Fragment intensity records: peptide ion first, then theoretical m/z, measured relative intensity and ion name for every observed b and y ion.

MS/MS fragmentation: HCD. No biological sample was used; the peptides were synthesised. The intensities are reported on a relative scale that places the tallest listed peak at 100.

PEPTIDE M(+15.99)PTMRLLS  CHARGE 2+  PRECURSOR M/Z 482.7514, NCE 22
106.0499/35 = y1
219.1339/15 = y2
245.0954/33 = b2
346.1431/6 = b3
373.6880/20 = b6 2+
409.2336/17 = y7 2+
430.2301/100 = b7 2+
488.3191/10 = y4
619.3596/17 = y5
720.4073/52 = y6
746.3688/15 = b6
817.4600/45 = y7
859.4528/11 = b7

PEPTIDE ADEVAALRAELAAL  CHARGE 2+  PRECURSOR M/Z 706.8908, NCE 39
132.1019/52 = y1
187.0713/100 = b2
203.1390/50 = y2
274.1761/4 = y3
316.1139/94 = b3
387.2602/1 = y4
413.7245/1 = b8 2+
415.1823/17 = b4
449.2431/1 = b9 2+
486.2195/9 = b5
513.7643/2 = b10 2+
557.2566/6 = b6
570.3064/1 = b11 2+
670.3406/2 = b7
743.4410/12 = y7
826.4418/9 = b8
856.5251/11 = y8
897.4789/4 = b9
927.5622/24 = y9
998.5993/52 = y10
1026.5215/47 = b10
1097.6677/12 = y11
1139.6055/16 = b11
1210.6426/15 = b12
1226.7103/3 = y12
1281.6797/4 = b13
1341.7373/1 = y13

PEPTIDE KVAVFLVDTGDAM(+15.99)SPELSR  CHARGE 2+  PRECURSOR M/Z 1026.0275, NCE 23
175.1190/14 = y1
262.1510/11 = y2
299.2078/11 = b3
375.2350/12 = y3
398.2762/34 = b4
545.3446/25 = b5
601.3304/35 = y5
658.4286/67 = b6
688.3624/19 = y6
757.4971/68 = b7
835.3978/19 = y7
872.5240/46 = b8
906.4349/44 = y8
973.5717/33 = b9
1021.4619/20 = y9
1078.4834/50 = y10
1145.6201/29 = b11
1179.5310/74 = y11
1294.5580/100 = y12
1363.6926/10 = b13
1393.6263/71 = y13
1450.7246/17 = b14
1506.7104/46 = y14
1653.7788/37 = y15
1752.8473/12 = y16
1823.8844/11 = y17

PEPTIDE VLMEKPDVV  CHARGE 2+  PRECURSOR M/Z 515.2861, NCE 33
118.0863/23 = y1
213.1598/76 = b2
217.1547/8 = y2
409.2098/4 = y7 2+
429.2344/84 = y4
557.3293/31 = y5
686.3719/35 = y6
813.4175/25 = b7
817.4124/100 = y7
912.4859/11 = b8
930.4965/22 = y8

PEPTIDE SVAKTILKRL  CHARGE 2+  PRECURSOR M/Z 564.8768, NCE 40
132.1019/9 = y1
187.1077/41 = b2
416.2980/22 = y3
471.8266/8 = y8 2+
529.3820/28 = y4
642.4661/36 = y5
743.5138/100 = y6
871.6088/18 = y7
942.6459/54 = y8

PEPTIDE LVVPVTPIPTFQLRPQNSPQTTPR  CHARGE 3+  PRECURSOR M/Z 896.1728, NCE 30
175.1190/2 = y1
213.1598/54 = b2
272.1717/1 = y2
312.2282/8 = b3
409.2809/3 = b4
609.3970/1 = b6
641.3365/1 = y11 2+
699.3784/1 = y6
761.9079/2 = y13 2+
835.4421/2 = y14 2+
885.9659/2 = y15 2+
934.4923/57 = y16 2+
991.0343/5 = y17 2+
1039.5607/100 = y18 2+
1090.0846/38 = y19 2+
1125.5647/2 = y10
1139.6188/9 = y20 2+
1188.1451/71 = y21 2+
1237.6793/3 = y22 2+

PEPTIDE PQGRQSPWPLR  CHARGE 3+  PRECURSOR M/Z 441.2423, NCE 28
175.1190/15 = y1
193.1315/5 = y3 2+
220.1242/2 = b4 2+
226.1186/8 = b2
288.2030/2 = y2
327.6695/12 = b6 2+
334.6976/7 = y5 2+
376.1959/7 = b7 2+
385.2558/46 = y3
442.2429/2 = y7 2+
469.2356/10 = b8 2+
517.7620/3 = b9 2+
520.2934/2 = y8 2+
548.8041/72 = y9 2+
567.2997/2 = b5
571.3351/9 = y4
612.8334/100 = y10 2+
654.3318/6 = b6
668.3879/13 = y5
755.4199/2 = y6